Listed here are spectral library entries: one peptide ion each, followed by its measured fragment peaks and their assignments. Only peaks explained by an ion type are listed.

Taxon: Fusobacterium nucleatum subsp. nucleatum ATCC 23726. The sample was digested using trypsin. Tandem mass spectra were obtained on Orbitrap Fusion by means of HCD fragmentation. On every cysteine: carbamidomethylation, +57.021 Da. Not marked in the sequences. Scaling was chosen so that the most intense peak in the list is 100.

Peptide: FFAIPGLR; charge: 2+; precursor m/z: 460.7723
120.080, 100 (F immonium) / 155.081, 5 (int PG) / 175.119, 14 (y1) / 219.112, 6 (int FA) / 221.644, 6 (y4²⁺)
267.150, 56 (a2) / 295.145, 42 (b2) / 366.182, 15 (b3) / 425.254, 29 (y4-NH3) / 442.279, 72 (y4)
555.365, 13 (y5) / 626.401, 66 (y6) / 773.473, 14 (y7)
Confidence in the match: 99%

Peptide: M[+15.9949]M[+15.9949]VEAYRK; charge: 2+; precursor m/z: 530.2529
129.102, 46 (y1-H2O) / 130.086, 13 (y1-NH3) / 147.113, 30 (y1) / 231.080, 32 (b2-CH4SO) / 295.080, 39 (b2)
330.150, 25 (b3-CH4SO) / 456.729, 14 (y7²⁺) / 498.250, 37 (parent-CH4SO²⁺) / 537.315, 48 (y4) / 648.344, 8 (y5-H2O)
649.342, 11 (y5-NH3) / 666.357, 93 (y5) / 765.422, 100 (y6) / 912.456, 16 (y7)
Confidence in the match: 99%

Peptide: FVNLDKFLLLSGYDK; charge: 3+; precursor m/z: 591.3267
147.113, 17 (y1) / 219.150, 100 (a2) / 244.131, 13 (y2-H2O) / 247.146, 26 (b2) / 261.162, 5 (int FL)
262.141, 30 (y2) / 279.101, 4 (int YD) / 343.165, 11 (int NLD) / 361.191, 16 (b3) / 374.244, 6 (int FLL)
423.152, 11 (int SGYD) / 425.205, 14 (y3) / 482.230, 27 (y4) / 569.262, 74 (y5) / 682.348, 47 (y6)
754.915, 5 (y13-NH3²⁺) / 763.420, 12 (y13²⁺) / 795.435, 36 (y7) / 846.454, 6 (b7-H2O) / 864.475, 19 (b7)
908.516, 24 (y8) / 977.555, 15 (b8) / 1055.588, 25 (y9) / 1183.689, 8 (y10) / 1298.712, 12 (y11)
Confidence in the match: 99%

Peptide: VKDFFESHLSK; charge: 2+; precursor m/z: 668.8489
120.080, 4 (F immonium) / 129.102, 100 (y1-H2O) / 130.085, 6 (y1-NH3) / 147.112, 12 (y1) / 216.135, 3 (y2-H2O)
228.170, 9 (b2) / 234.145, 14 (y2) / 338.183, 5 (int SHL) / 343.198, 9 (b3) / 347.229, 6 (y3)
484.288, 9 (y4) / 501.211, 3 (int FESH) / 555.272, 3 (y9²⁺) / 571.319, 11 (y5) / 610.802, 3 (y10-NH3²⁺)
619.317, 11 (y10²⁺) / 620.302, 4 (b5-NH3) / 700.363, 7 (y6) / 847.433, 14 (y7) / 994.498, 13 (y8)
1091.505, 4 (y9-H2O) / 1109.531, 31 (y9)
Confidence in the match: 99%

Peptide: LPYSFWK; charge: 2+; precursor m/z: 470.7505
120.081, 19 (F immonium) / 129.102, 28 (y1-H2O) / 130.086, 22 (y1-NH3) / 136.076, 22 (Y immonium) / 147.113, 37 (y1)
159.092, 60 (W immonium) / 183.149, 30 (a2) / 207.113, 5 (int SF-CO) / 211.145, 16 (b2) / 223.109, 3 (int YS-CO)
233.129, 85 (int PY-CO) / 235.109, 8 (int SF) / 251.104, 8 (int YS) / 261.124, 35 (int PY) / 315.182, 9 (y2-H2O)
316.168, 16 (y2-NH3) / 330.146, 21 (int PYS-H2O) / 333.193, 98 (y2) / 348.157, 41 (int PYS) / 380.162, 31 (int YSF-H2O)
398.173, 13 (int YSF) / 403.177, 2 (int SFW-H2O) / 405.204, 7 (y6-H2O²⁺) / 414.210, 87 (y6²⁺) / 421.188, 8 (int SFW)
461.239, 2 (b4) / 480.263, 33 (y3) / 495.226, 21 (int PYSF) / 549.282, 3 (y4-H2O) / 567.294, 96 (y4)
584.254, 7 (int YSFW) / 681.304, 8 (int PYSFW) / 712.347, 8 (y5-H2O) / 730.357, 100 (y5) / 809.399, 3 (y6-H2O)
827.409, 45 (y6)
Confidence in the match: 99%